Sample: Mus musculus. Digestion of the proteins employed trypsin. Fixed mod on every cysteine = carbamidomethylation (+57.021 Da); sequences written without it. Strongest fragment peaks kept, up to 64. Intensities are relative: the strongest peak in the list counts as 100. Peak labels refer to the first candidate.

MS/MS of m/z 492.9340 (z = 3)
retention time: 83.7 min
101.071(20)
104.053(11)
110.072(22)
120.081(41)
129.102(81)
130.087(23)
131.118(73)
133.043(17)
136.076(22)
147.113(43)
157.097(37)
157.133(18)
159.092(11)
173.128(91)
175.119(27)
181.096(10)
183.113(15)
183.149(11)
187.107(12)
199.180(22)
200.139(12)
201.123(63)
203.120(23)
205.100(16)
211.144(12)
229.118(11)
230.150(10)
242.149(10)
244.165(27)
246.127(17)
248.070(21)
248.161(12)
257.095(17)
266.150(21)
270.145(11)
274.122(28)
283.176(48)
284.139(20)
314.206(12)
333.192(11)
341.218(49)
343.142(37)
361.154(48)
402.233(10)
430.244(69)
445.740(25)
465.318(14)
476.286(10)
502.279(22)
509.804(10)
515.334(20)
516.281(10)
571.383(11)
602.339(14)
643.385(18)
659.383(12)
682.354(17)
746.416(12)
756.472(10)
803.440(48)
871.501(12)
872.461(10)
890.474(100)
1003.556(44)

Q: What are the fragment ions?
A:
* 147.113 = y(1)
* 333.192 = y(2)
* 430.244 = y(3)
* 659.383 = y(5)
* 746.416 = y(6)
* 803.440 = y(7)
* 890.474 = y(8)
* 445.740 = y(8)++
* 1003.556 = y(9)
* 502.279 = y(9)++
* 602.339 = y(11)++
* 682.354 = y(12)++
* 274.122 = b(2)
* 361.154 = b(3)
* 129.102 = y(1)-H2O
* 130.087 = y(1)-NH3
* 872.461 = y(8)-H2O
* 343.142 = b(3)-H2O
* 246.127 = a(2)
* 314.206 = internal-SLL
* 133.043 = imm. C(cam)
* 159.092 = imm. W

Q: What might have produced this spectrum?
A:
1. LCSLLSGSTKPWK, very strong, 99%

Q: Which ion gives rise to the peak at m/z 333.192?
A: The annotation at m/z 333.192 is y(2), which stands for the last 2 residues (WK), charge 1+.

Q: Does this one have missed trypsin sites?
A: No missed cleavages.

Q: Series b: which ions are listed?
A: b2 and b3.

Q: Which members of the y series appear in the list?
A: y1, y2, y3, y5, y6, y7, y8, y9, y11 and y12.